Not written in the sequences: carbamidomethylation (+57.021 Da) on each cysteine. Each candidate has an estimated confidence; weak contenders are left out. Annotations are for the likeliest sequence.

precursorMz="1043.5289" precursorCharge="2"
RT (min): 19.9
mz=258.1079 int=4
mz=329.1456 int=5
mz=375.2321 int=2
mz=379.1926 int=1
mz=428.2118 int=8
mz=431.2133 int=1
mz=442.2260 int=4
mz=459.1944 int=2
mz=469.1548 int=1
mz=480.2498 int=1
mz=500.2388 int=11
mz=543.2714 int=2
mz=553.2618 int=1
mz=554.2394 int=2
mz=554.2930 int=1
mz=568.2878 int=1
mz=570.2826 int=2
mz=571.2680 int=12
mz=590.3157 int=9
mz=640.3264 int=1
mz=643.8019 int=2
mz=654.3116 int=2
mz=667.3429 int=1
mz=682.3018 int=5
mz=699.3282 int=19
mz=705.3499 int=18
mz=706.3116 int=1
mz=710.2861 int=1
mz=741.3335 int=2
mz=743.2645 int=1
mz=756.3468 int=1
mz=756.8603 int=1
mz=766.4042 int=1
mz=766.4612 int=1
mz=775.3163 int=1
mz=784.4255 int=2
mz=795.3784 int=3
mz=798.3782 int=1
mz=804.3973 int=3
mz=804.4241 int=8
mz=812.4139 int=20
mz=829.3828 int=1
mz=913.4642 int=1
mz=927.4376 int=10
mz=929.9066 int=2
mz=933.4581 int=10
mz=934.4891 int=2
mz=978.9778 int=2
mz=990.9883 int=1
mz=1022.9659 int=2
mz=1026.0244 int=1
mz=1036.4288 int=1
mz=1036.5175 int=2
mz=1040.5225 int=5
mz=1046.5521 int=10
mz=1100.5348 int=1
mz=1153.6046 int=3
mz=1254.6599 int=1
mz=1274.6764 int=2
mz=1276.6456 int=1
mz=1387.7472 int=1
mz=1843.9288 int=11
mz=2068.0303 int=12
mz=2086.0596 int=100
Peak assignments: 375.2321 -> y3 | 590.3157 -> y5 | 705.3499 -> y6 | 804.4241 -> y7 | 933.4581 -> y8 | 1046.5521 -> y9 | 1274.6764 -> y11 | 1387.7472 -> y12 | 1843.9288 -> y16 | 500.2388 -> b4 | 571.2680 -> b5 | 699.3282 -> b6 | 812.4139 -> b7 | 927.4376 -> b8 | 1040.5225 -> b9 | 1153.6046 -> b10 | 913.4642 -> y16-H2O++ | 553.2618 -> b5-H2O | 554.2394 -> b5-NH3 | 682.3018 -> b6-NH3 | 795.3784 -> b7-NH3 | 543.2714 -> a5 | 2086.0596 -> prec | 258.1079 -> int EQ | 329.1456 -> int QEA | 428.2118 -> int AQID | 442.2260 -> int EAQI
Potential peptides:
- LEQEAQIDILEVDNTTVR | 0.99
Formula: C88H148N24O34 | Calculated monoisotopic mass: 2085.0590 Da | Explained intensity: 81% | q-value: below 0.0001 | Protein's organism: Akkermansia muciniphila | Order not fixed by the main ion series: L1-E2, Q3-E4, N14-T15, T16-R18

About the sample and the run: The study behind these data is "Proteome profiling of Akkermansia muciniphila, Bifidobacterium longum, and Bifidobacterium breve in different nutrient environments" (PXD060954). The sample analysed here came from Akkermansia muciniphila ATCC BAA-835. Sample conditions: strain: ATCC BAA-835; treatment: monoculture; medium: BHI base medium; material: cell pellet; time: 24 h. Digestion protease: trypsin. MS used: timsTOF Pro.